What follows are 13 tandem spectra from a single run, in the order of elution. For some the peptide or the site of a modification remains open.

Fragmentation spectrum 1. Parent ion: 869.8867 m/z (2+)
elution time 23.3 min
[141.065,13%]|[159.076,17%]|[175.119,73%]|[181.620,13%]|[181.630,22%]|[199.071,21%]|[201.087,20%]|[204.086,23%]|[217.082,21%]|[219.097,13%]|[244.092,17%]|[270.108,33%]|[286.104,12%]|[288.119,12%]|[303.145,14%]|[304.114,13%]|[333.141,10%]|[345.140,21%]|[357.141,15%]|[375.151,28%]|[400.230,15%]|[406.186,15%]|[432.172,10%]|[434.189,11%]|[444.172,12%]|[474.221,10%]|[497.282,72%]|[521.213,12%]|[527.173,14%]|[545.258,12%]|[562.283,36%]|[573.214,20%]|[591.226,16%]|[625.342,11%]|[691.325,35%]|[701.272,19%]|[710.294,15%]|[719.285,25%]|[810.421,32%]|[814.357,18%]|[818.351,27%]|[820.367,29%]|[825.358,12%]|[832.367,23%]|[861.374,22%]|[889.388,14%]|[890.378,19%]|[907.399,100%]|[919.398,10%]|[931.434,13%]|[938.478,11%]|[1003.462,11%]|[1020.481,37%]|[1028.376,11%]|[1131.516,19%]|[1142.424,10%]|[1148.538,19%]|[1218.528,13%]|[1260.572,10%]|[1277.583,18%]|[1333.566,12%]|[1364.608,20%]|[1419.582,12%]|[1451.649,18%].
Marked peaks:
219.097	y2
333.141	y3
434.189	y4
562.283	y5
691.325	y6
820.367	y7
907.399	y8
1020.481	y9
1148.538	y10
1277.583	y11
1364.608	y12
1451.649	y13
159.076	b2
288.119	b3
375.151	b4
591.226	b6
719.285	b7
832.367	b8
919.398	b9
825.358	b15++
201.087	y2-H2O
545.258	y5-NH3
889.388	y8-H2O
890.378	y8-NH3
1003.462	y9-NH3
1131.516	y10-NH3
141.065	b2-H2O
270.108	b3-H2O
357.141	b4-H2O
444.172	b5-H2O
573.214	b6-H2O
701.272	b7-H2O
814.357	b8-H2O
861.374	precursor-NH3++
199.071	internal SE-H2O
217.082	internal SE
244.092	internal NE
286.104	internal SES-H2O
304.114	internal SES
345.140	internal SEQ
432.172	internal SSEQ
474.221	internal SEEK
Match: ASESSEQLSEEKTNEA, high

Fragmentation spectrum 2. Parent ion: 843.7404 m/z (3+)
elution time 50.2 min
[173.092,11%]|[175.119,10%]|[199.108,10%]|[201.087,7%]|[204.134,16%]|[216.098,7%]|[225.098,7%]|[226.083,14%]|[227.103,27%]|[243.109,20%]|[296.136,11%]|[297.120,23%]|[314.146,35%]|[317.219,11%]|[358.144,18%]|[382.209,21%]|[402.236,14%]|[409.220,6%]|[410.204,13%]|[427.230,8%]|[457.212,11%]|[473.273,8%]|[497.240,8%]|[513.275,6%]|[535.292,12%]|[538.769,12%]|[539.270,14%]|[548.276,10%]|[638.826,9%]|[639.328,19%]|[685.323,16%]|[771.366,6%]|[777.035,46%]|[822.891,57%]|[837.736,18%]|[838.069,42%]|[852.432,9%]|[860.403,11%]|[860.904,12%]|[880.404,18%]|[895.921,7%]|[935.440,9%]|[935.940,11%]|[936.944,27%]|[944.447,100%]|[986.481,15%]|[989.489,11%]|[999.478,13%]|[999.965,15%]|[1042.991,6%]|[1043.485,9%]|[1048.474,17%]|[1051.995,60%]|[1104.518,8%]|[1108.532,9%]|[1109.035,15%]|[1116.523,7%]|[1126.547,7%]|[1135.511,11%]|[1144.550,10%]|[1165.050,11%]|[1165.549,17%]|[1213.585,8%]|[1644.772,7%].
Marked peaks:
204.134	y2
317.219	y3
535.292	y5
852.432	y8
989.489	y9
1126.547	y10
1213.585	y11
860.403	y16++
895.921	y17++
944.447	y18++
1051.995	y20++
1108.532	y21++
243.109	b2
314.146	b3
427.230	b4
935.440	y18-H2O++
935.940	y18-NH3++
999.478	y19-H2O++
999.965	y19-NH3++
1042.991	y20-H2O++
1043.485	y20-NH3++
225.098	b2-H2O
226.083	b2-NH3
296.136	b3-H2O
297.120	b3-NH3
409.220	b4-H2O
410.204	b4-NH3
497.240	b5-NH3
837.736	precursor-H2O+++
838.069	precursor-NH3+++
216.098	internal SQ
860.904	y16++ 13C
1109.035	y21++ 13C
Match: QNAISQPASGNTFSHHSMVSMLGK, high

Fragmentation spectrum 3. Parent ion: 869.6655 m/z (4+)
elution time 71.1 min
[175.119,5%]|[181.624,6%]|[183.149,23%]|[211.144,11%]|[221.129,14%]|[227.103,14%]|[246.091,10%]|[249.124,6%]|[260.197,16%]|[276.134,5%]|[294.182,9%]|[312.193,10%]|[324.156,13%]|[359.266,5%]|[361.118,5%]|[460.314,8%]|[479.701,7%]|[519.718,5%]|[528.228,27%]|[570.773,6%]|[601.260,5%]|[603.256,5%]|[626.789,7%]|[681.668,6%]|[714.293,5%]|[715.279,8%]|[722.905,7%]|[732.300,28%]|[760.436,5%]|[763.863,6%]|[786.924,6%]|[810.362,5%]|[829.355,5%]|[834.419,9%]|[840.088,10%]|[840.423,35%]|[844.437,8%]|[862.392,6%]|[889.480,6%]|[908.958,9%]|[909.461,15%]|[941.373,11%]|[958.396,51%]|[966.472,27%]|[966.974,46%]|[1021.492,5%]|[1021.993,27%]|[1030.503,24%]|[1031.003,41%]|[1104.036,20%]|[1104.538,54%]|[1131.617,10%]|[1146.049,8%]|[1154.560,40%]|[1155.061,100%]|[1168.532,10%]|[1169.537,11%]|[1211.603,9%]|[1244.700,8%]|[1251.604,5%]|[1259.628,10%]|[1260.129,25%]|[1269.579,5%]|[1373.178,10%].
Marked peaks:
260.197	y2
359.266	y3
460.314	y4
760.436	y6
889.480	y7
1131.617	y9
1244.700	y10
786.924	y13++
844.437	y14++
908.958	y15++
966.472	y16++
1030.503	y17++
1104.036	y18++
1154.560	y19++
1259.628	y21++
840.088	y21+++
246.091	b2
361.118	b3
603.256	b5
732.300	b6
829.355	b7
958.396	b8
479.701	b8++
528.228	b9++
1168.532	b10
1269.579	b11
1021.492	y17-H2O++
1021.993	y17-NH3++
1146.049	y19-NH3++
714.293	b6-H2O
715.279	b6-NH3
941.373	b8-NH3
519.718	b9-NH3++
183.149	internal PI-CO
211.144	internal PI
221.129	internal TF-CO
227.103	internal EP
249.124	internal TF
276.134	internal FQ
294.182	internal PIT-H2O
312.193	internal PIT
324.156	internal PEP
909.461	y15++ 13C
966.974	y16++ 13C
1031.003	y17++ 13C
1155.061	y19++ 13C
1169.537	b10 13C
1260.129	y21++ 13C
Match: MNDNKEPEPITFQDEDEAQLNKENWTVIK, high

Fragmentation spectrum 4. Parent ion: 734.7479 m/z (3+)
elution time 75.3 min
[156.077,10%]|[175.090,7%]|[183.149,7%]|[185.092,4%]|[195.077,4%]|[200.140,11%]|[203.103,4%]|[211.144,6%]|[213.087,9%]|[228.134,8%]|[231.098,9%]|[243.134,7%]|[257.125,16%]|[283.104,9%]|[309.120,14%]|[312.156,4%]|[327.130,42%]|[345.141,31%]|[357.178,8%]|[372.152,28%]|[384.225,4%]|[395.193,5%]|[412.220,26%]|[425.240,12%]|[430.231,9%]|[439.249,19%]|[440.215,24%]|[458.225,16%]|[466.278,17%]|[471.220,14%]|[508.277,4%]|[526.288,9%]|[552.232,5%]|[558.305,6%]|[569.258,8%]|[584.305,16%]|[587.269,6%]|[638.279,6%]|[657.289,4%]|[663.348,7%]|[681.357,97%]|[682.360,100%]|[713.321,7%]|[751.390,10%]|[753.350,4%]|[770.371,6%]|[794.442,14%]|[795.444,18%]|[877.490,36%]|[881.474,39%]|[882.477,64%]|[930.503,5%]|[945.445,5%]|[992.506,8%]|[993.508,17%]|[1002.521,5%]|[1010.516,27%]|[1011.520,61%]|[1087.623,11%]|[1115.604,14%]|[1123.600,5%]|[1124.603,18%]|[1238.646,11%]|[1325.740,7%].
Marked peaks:
466.278	y4
877.490	y9
439.249	y9++
1087.623	y11
751.390	b6
1002.521	b9
1115.604	b10
558.305	b10++
1325.740	b12
Match: LVQHLC(cam)PPGLPIPGSGLPPPR, fairly high

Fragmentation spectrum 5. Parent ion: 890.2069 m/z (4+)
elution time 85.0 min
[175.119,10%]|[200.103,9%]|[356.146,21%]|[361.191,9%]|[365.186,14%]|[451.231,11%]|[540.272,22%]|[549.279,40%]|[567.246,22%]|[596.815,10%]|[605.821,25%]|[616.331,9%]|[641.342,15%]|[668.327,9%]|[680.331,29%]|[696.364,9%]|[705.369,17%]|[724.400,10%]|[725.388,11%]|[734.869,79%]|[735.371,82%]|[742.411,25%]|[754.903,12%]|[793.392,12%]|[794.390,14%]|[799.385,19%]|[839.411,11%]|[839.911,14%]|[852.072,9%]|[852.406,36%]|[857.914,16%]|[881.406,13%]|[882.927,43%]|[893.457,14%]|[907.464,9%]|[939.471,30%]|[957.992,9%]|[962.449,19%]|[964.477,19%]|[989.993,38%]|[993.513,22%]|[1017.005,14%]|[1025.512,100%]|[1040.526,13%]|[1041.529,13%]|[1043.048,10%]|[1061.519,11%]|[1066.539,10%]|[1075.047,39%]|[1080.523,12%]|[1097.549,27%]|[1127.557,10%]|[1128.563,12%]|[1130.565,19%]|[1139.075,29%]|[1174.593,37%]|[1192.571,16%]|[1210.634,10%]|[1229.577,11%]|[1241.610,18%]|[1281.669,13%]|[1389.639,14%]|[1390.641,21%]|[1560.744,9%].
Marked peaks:
365.186	y3
567.246	y5
680.331	y6
907.464	y8
964.477	y9
839.411	y16++
882.927	y17++
939.471	y18++
989.993	y19++
1025.512	y20++
1075.047	y21++
1139.075	y22++
1174.593	y23++
742.411	b7
1097.549	b10
549.279	b10++
1210.634	b11
605.821	b11++
1281.669	b12
641.342	b12++
705.369	b13++
754.903	b14++
616.331	y6-CH4SO
957.992	y19-CH4SO++
993.513	y20-CH4SO++
1017.005	y20-NH3++
1043.048	y21-CH4SO++
1066.539	y21-NH3++
1130.565	y22-NH3++
724.400	b7-H2O
725.388	b7-NH3
1080.523	b10-NH3
540.272	b10-H2O++
596.815	b11-H2O++
696.364	b13-H2O++
200.103	internal AQ
356.146	internal PEE
668.327	internal PEEIAQ
839.911	y16++ 13C
Match: QSKPVTTPEEIAQVATISANGDKDIGNIISDAM(ox)K, fairly high

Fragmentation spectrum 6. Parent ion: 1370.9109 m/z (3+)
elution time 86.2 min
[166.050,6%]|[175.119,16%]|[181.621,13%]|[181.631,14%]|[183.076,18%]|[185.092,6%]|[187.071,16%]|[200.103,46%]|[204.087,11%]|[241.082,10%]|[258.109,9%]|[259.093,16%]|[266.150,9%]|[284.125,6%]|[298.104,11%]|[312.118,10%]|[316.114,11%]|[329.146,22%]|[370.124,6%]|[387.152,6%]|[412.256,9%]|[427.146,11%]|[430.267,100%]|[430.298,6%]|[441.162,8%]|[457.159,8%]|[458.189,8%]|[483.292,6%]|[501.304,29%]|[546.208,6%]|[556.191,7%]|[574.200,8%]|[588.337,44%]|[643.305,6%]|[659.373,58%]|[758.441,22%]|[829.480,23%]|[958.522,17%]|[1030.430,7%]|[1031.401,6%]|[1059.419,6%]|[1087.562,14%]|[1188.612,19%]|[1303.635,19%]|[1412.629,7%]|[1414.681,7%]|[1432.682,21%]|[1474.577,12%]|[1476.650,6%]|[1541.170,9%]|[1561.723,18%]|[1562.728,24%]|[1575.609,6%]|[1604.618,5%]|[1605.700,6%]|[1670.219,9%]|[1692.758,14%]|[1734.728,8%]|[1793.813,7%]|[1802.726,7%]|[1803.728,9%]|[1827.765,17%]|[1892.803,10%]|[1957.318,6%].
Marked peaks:
430.267	y4
501.304	y5
588.337	y6
659.373	y7
758.441	y8
829.480	y9
958.522	y10
1087.562	y11
1188.612	y12
1303.635	y13
1432.682	y14
1561.723	y15
1692.758	y16
1793.813	y17
200.103	b2
329.146	b3
458.189	b4
1802.726	b15
1059.419	b18++
412.256	y4-H2O
483.292	y5-H2O
1414.681	y14-H2O
183.076	b2-NH3
312.118	b3-NH3
441.162	b4-NH3
185.092	internal PS
187.071	internal EG
241.082	internal EE-H2O
258.109	internal QE
259.093	internal EE
298.104	internal EEG-H2O
316.114	internal EEG
387.152	internal QEE
1562.728	y15 13C
1803.728	b15 13C
Match: AQEEGEEEEEEERVEEEGEATMEEDTEEAVASAPSVK, high

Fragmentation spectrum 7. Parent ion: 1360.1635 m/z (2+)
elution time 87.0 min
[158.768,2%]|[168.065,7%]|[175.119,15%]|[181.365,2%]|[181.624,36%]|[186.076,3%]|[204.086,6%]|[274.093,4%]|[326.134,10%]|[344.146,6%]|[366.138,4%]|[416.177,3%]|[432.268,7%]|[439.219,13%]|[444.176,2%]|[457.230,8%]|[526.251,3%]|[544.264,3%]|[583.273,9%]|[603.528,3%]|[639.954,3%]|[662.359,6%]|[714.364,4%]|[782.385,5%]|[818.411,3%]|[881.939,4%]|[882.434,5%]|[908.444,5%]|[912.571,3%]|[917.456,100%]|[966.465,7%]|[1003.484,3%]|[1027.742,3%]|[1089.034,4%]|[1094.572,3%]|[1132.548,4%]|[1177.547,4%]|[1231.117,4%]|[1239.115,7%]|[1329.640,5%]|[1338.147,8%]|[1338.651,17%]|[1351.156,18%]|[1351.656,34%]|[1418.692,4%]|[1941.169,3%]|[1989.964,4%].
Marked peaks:
175.119	y1
432.268	y3
662.359	y5
782.385	y16++
881.939	y19++
917.456	y20++
1003.484	y22++
1239.115	y27++
344.146	b3
457.230	b4
544.264	b5
714.364	b7
1177.547	y11-NH3
1418.692	y14-NH3
908.444	y20-H2O++
966.465	y21-NH3++
326.134	b3-H2O
439.219	b4-H2O
526.251	b5-H2O
583.273	b6-H2O
1351.156	precursor-H2O++
1351.656	precursor-NH3++
882.434	y19++ 13C
Match: (ac)-AETLSGLGDAGAAGAAAVSSAASETETRR, fairly high

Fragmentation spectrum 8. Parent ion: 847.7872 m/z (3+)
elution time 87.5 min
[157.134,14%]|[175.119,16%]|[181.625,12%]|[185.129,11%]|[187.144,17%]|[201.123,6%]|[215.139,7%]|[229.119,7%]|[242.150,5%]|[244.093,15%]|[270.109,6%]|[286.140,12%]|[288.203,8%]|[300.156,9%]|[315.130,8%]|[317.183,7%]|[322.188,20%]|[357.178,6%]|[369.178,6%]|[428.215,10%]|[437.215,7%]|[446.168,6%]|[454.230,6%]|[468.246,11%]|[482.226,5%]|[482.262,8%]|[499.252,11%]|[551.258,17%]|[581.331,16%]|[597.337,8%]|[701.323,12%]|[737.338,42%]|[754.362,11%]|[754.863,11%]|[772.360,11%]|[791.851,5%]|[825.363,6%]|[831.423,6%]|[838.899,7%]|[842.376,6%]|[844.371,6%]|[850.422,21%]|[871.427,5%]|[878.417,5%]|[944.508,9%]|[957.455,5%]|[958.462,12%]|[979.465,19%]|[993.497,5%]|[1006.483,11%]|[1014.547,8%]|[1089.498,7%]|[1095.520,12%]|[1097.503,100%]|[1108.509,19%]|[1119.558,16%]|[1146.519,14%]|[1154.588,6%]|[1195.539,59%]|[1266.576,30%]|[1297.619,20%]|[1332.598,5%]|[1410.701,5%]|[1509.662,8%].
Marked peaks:
831.423	y7
944.508	y8
1014.547	b9
1154.588	y10-H2O
Match: VSKEESLQIQVQDILEQNEALK, low
Probable co-eluting peptide: ALDQASEEIWNDFR, 2+, precursor 847.40. Ions: y1 175.119, b2 185.129, b3 300.156, y2 322.188, b4 428.215, y3 437.215, b5 499.252, y4 551.258, y5 737.338, b8 844.371, y6 850.422, b9 957.455, y7 979.465, y8 1108.509, y9 1195.539, y10 1266.576, y12 1509.662

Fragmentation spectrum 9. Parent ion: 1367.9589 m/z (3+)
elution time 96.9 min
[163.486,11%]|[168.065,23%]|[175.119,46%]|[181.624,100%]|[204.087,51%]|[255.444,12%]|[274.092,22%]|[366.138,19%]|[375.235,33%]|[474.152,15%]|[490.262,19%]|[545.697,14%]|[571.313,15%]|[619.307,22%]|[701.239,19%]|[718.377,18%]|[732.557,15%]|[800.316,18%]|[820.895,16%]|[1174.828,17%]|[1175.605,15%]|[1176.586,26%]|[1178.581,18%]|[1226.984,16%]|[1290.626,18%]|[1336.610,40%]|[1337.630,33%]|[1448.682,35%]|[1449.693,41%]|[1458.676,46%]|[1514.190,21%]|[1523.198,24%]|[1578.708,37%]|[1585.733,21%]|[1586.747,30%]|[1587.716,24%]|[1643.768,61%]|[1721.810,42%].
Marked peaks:
175.119	y1
375.235	y3
490.262	y4
619.307	y5
718.377	y6
1175.605	y10
1290.626	y11
1448.682	y13
1585.733	y14
1336.610	y24++
1586.747	y29++
1578.708	b30++
1514.190	y28-NH3++
701.239	b7-NH3
800.316	b8-NH3
1449.693	y13 13C
Match: SDTNDQGVLQEGSVSLEELEADEAHSADTQEVVEDSLR, fairly high

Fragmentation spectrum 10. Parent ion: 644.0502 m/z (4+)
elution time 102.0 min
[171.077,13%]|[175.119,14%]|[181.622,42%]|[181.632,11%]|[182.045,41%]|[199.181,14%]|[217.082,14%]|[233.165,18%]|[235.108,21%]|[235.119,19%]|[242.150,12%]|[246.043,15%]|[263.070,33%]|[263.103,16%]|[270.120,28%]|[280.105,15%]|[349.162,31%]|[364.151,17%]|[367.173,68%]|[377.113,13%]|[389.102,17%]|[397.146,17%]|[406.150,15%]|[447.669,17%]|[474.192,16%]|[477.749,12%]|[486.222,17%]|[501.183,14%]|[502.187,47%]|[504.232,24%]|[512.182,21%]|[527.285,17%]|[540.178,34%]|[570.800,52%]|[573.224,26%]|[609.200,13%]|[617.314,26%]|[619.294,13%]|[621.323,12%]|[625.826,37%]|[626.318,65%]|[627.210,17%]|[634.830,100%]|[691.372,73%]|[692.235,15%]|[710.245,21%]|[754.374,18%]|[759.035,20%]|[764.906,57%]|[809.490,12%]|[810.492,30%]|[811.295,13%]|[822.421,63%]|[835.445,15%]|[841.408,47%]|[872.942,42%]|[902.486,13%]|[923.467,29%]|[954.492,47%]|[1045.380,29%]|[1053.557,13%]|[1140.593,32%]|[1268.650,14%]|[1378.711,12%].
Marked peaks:
270.120	y3
367.173	y4
504.232	y5
617.314	y6
754.374	y7
841.408	y8
954.492	y9
477.749	y9++
1053.557	y10
527.285	y10++
1140.593	y11
570.800	y11++
1268.650	y12
634.830	y12++
691.372	y13++
764.906	y14++
822.421	y15++
872.942	y16++
923.467	y17++
263.070	b2
377.113	b4
540.178	b5
627.210	b6
1045.380	b10
349.162	y4-H2O
625.826	y12-H2O++
626.318	y12-NH3++
609.200	b6-H2O
710.245	b7-H2O
811.295	b8-H2O
512.182	a5
217.082	internal TD
235.108	internal DF-CO
235.119	internal HP
242.150	internal IQ
263.103	internal DF
364.151	internal TDF
Match: DM(ox)GGYSTTTDFIQSVISHLHPHGG, high

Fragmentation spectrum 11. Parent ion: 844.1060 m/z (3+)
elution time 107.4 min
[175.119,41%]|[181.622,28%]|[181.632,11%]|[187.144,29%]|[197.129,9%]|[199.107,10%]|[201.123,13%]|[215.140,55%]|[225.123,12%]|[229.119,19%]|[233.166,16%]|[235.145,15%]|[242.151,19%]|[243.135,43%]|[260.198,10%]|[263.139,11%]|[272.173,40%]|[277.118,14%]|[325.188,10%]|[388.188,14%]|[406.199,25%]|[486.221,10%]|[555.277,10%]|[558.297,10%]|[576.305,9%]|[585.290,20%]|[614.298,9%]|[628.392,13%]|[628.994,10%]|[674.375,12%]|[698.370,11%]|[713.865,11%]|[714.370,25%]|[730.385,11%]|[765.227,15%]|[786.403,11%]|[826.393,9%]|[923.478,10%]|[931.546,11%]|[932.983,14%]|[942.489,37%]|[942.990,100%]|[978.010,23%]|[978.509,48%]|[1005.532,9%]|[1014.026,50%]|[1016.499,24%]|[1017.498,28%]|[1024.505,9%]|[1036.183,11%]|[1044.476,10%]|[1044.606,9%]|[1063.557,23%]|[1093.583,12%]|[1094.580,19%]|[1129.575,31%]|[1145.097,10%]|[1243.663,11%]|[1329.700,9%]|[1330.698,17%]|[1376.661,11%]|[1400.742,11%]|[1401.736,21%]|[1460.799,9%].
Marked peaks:
175.119	y1
786.403	y7
1016.499	y9
1129.575	y10
1329.700	y12
1400.742	y13
942.489	y18++
978.010	y19++
243.135	b2
406.199	b3
576.305	b5
1017.498	b10
1401.736	b14
225.123	b2-H2O
388.188	b3-H2O
558.297	b5-H2O
215.140	a2
242.151	internal VAA
555.277	internal PEGSIA
978.509	y19++ 13C
Match: ELYVAAPEGSIASILTEAQAHFGR, fairly high

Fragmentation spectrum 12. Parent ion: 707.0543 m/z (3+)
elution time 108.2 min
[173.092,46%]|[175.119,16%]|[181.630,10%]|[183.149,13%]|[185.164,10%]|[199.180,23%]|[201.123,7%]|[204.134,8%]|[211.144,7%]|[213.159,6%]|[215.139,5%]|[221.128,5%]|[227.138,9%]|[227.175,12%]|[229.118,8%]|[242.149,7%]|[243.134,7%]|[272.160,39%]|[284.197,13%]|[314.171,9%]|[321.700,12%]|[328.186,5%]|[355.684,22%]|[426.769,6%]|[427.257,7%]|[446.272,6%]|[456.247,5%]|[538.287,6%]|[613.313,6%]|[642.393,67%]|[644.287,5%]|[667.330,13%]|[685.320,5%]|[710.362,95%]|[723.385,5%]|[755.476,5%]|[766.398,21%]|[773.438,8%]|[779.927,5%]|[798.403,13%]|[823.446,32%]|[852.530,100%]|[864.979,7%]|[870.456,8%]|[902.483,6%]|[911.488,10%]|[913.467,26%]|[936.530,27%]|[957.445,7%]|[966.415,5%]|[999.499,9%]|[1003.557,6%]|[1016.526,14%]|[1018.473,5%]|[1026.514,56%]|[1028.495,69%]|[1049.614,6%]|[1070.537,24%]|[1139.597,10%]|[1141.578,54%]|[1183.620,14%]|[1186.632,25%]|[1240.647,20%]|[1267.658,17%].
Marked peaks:
175.119	y1
613.313	y4
710.362	y5
355.684	y5++
823.446	y6
936.530	y7
1049.614	y8
243.134	b2
314.171	b3
427.257	b4
870.456	b9
999.499	b10
1070.537	b11
1183.620	b12
215.139	a2
Match: IEALLSGEGEAILLPYQFR, high
Probable co-eluting peptide: YPPPTELLDLQPLPVSALR, 3+, precursor 707.07. Ions: y4 446.272, y6 642.393, b6 685.320, y7 755.476, b7 798.403, y8 852.530, b8 911.488, b9 1026.514, b10 1139.597, b11 1267.658

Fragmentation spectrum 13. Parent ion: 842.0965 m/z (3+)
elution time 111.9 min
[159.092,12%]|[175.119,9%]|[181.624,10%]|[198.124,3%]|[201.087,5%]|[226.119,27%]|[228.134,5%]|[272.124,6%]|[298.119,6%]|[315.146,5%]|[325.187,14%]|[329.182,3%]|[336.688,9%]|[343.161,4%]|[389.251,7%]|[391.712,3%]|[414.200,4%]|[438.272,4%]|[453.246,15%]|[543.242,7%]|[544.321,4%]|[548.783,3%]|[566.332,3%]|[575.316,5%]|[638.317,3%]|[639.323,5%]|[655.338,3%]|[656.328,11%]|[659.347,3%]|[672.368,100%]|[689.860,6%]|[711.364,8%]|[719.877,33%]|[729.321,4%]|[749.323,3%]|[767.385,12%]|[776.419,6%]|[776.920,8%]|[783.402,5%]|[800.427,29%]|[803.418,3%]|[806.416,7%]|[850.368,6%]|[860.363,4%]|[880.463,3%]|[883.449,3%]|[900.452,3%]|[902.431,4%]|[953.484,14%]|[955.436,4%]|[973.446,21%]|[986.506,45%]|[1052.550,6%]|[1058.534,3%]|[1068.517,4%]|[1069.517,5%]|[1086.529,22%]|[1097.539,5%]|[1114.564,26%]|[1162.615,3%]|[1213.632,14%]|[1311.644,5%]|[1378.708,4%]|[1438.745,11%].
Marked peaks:
175.119	y1
389.251	y3
575.316	y5
672.368	y6
336.688	y6++
800.427	y7
986.506	y8
1114.564	y9
1213.632	y10
1438.745	y12
719.877	y12++
776.419	y13++
414.200	b4
543.242	b5
656.328	b6
973.446	b8
1086.529	b9
1311.644	b11
655.338	y6-NH3
783.402	y7-NH3
391.712	y7-H2O++
1097.539	y9-NH3
548.783	y9-H2O++
711.364	y12-NH3++
638.317	b6-H2O
955.436	b8-H2O
1068.517	b9-H2O
1058.534	a9
198.124	internal PQ-CO
226.119	internal PQ
228.134	internal QV
315.146	internal QW
325.187	internal PQV
438.272	internal LPQV
453.246	internal PQVQ
639.323	internal PQVQW
767.385	internal PQVQWQ
159.092	immonium W
776.920	y13++ 13C
1069.517	b9-H2O 13C
Match: LGDQELWMLPQVQWQPGETLR, high

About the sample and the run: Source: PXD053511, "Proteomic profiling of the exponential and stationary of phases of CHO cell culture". The sample under study is from Cricetulus griseus. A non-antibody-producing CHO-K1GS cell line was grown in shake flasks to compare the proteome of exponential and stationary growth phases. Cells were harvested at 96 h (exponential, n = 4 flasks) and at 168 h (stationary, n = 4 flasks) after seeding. Sample details: strain: CHO-K1GS (non-antibody producing); material: cell pellet; medium: CD FortiCHO with 4 mM L-glutamine; treatment: cycloheximide before harvest; dose: 100 µg/ml for 5 min; time: 96 h (exponential phase). Protein cleavage by trypsin. Run on Orbitrap Eclipse, fragmented with HCD.